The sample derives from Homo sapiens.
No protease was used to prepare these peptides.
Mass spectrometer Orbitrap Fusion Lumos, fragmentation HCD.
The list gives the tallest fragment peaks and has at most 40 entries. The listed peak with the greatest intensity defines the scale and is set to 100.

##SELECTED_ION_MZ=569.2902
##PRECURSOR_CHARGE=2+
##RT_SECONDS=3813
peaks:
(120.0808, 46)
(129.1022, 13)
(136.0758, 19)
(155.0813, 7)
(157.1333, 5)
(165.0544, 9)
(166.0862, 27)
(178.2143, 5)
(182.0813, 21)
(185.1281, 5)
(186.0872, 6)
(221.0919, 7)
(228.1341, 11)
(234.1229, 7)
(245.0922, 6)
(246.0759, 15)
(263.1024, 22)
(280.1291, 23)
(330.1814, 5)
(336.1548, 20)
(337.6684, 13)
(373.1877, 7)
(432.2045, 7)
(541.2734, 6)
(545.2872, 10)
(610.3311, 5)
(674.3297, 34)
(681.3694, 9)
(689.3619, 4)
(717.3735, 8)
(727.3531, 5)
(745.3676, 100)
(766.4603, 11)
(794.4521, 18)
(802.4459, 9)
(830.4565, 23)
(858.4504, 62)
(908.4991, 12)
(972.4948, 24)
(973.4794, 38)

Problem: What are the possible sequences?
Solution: RQM(+15.99)LEALNF
Match probability: 0.99

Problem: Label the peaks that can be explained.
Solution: 166.09: y1, 280.13: y2, 432.20: b3, 545.29: b4, 674.33: b5, 337.67: b5^2+, 745.37: b6, 373.19: b6^2+, 858.45: b7, 972.49: b8, 263.10: y2-NH3, 610.33: b5-CH4SO, 681.37: b6-CH4SO, 727.35: b6-H2O, 794.45: b7-CH4SO, 908.50: b8-CH4SO, 717.37: a6, 830.46: a7, 157.13: internal AL-CO, 185.13: internal AL, 228.13: internal LN, 120.08: imm(F)

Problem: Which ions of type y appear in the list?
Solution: y1 and y2.

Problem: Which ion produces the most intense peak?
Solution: The signal at m/z 745.3676 is annotated b6: the first 6 residues (RQMLEA), charge 1+.

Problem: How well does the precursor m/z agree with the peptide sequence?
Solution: With a calculated m/z of 569.2897, the error comes to +0.9 ppm.

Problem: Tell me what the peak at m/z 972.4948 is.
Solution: The m/z 972.4948 peak is b8, meaning the first 8 residues (RQMLEALN), charge 1+.